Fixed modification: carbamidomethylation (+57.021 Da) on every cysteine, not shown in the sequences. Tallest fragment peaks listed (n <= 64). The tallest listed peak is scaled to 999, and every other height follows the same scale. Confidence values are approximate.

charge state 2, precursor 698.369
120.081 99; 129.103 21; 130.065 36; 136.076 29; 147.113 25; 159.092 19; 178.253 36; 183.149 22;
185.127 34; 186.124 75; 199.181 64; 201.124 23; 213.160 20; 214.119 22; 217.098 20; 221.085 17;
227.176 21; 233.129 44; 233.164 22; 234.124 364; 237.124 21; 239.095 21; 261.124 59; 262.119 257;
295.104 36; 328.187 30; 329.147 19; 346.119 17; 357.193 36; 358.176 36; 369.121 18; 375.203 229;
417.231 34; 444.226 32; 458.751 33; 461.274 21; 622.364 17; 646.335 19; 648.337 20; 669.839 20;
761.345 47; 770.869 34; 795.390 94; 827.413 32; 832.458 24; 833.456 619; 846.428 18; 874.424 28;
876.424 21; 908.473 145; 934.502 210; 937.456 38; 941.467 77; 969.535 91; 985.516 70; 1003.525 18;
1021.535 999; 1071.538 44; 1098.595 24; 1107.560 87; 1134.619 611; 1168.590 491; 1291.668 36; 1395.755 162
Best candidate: NFLSTPQFLYR(+10.01)
Confidence: 99%
Competing matches: nothing close
PTMs: a heavy SILAC label on R11
Chemical formula: C60[13C]6H96N12[15N]4O17
Protein: Derlin-1 (DERL1, Q9BUN8)
Species: Homo sapiens
Precursor neutral mass: 1394.723 Da
Peaks accounted for: 120.081: immonium F, 136.076: immonium Y, 185.127: y1, 201.124: LS internal, 234.124: a2, 262.119: b2, 357.193: b3-H2O, 358.176: b3-NH3, 375.203: b3, 417.231: y6^2, 444.226: b4-H2O, 458.751: y7-H2O^2, 461.274: y3, 833.456: y6, 934.502: y7, 1003.525: y8-H2O, 1021.535: y8, 1134.619: y9

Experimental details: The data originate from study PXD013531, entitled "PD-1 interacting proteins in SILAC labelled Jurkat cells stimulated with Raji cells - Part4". This sample is of Homo sapiens origin. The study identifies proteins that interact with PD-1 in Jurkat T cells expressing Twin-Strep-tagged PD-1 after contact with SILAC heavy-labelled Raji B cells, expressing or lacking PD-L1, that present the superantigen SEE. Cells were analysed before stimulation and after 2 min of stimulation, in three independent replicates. Sample details: strain: Jurkat T cells with heavy-labelled Raji B cells; material: PD-1-OST affinity-purified complexes from cell lysate; extract: Strep-Tactin affinity purification. The proteins underwent trypsin digestion. The instrument used was Orbitrap Fusion Lumos. The peak lists were processed by MaxQuant, which moves fragments of known charge to their 1+ m/z.